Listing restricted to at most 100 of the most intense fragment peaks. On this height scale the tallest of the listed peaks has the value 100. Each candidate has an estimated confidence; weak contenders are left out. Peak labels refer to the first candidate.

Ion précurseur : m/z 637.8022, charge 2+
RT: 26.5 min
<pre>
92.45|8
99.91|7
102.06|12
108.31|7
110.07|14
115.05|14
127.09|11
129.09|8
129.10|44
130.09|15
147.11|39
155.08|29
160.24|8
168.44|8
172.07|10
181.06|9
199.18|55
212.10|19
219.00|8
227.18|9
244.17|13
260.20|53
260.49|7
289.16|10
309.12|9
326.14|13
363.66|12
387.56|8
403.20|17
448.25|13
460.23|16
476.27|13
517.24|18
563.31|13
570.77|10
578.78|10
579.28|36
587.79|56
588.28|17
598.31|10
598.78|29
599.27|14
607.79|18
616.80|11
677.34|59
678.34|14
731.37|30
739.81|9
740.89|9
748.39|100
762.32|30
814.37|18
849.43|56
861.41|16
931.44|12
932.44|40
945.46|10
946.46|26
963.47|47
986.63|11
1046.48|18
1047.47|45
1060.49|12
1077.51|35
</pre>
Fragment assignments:
147.11,y1 +K
260.20,y2 +I
476.27,y4 +SE
563.31,y5 +S
677.34,y6 +N
748.39,y7 +A
849.43,y8 +T
963.47,y9 +N
1077.51,y10 +N
587.79,y11^2 +P
129.10,y1-18
130.09,y1-17
731.37,y7-17
945.46,y9-18
946.46,y9-17
1060.49,y10-17
578.78,y11-18^2
579.28,y11-17^2
212.10,int PN
326.14,int PNN
102.06,immonium E
Suggested sequence: [Carbamyl]-GPNNTANSSEIK - 99%
Theoretical neutral mass: 1273.5899 Da
Mass error: -0.0 ppm
Cleavages seen: 10 of 11
Measured neutral mass: 1273.590 Da
Order not shown by the fragments: S9-E10

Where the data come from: Material from Homo sapiens was analysed. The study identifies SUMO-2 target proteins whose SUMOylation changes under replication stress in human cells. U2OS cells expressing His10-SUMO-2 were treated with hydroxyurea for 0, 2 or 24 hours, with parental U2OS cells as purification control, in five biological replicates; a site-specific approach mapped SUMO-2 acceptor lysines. Recorded for this sample: strain: U2OS; treatment: untreated; time: 0 h; extract: His10-SUMO-2 conjugate purification (denaturing). Digestion of the proteins employed trypsin. Which fragmentation method? HCD.